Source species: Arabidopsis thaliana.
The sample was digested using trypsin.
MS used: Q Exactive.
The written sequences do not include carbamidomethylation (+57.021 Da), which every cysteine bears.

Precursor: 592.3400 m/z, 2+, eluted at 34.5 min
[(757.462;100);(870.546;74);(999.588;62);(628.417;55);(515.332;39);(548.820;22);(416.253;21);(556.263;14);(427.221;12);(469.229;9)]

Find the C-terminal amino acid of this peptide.
Arginine, symbol R.

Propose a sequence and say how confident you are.
SPELEIVAAVR
Certainty: 99%

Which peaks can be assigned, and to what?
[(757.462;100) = y(7);(870.546;74) = y(8);(999.588;62) = y(9);(628.417;55) = y(6);(515.332;39) = y(5);(548.820;22) = y(10)^2;(416.253;21) = n/a;(556.263;14) = b(5);(427.221;12) = b(4);(469.229;9) = int PELE]

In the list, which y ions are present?
y5, y6, y7, y8, y9 and y10.